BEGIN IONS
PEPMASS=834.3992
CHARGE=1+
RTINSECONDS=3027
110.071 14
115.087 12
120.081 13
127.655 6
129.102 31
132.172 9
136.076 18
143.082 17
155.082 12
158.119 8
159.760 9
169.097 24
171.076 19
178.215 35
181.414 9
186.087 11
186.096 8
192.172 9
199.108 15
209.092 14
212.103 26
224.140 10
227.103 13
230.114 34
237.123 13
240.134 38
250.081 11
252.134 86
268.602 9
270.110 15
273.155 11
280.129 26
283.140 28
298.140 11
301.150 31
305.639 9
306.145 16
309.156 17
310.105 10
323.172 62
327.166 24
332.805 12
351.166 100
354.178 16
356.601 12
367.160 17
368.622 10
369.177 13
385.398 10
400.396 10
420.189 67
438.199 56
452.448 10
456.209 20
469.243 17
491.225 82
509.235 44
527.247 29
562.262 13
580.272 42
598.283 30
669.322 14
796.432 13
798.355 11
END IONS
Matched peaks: 351.17 b4-H2O, 438.20 b5-H2O, 509.24 b6-H2O, 580.27 b7-H2O, 240.13 internal PAA, 230.11 internal AAS, 301.15 internal AASA, 598.28 b7, 527.25 b6, 212.10 internal AAS-H2O, 327.17 internal PAAS, 456.21 b5, 469.24 internal PAASAA, 199.11 a2, 669.32 b8, 369.18 b4, 237.12 y2, 120.08 imm(F), 227.10 b2, 298.14 b3
Proposed peptide: EPAASAAAF
Chance of being right: 99%
Mass error: -0.0 ppm; Cleavages seen: 7 of 8; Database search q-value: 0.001; Order taken from the database: E1-P2

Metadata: Source species: Homo sapiens. Experimental condition: extract: HLA-I bound peptides (immunoprecipitation). The workflow contained no protease digestion step. Peptides were fragmented with HCD and the spectra were recorded on Orbitrap Fusion Lumos.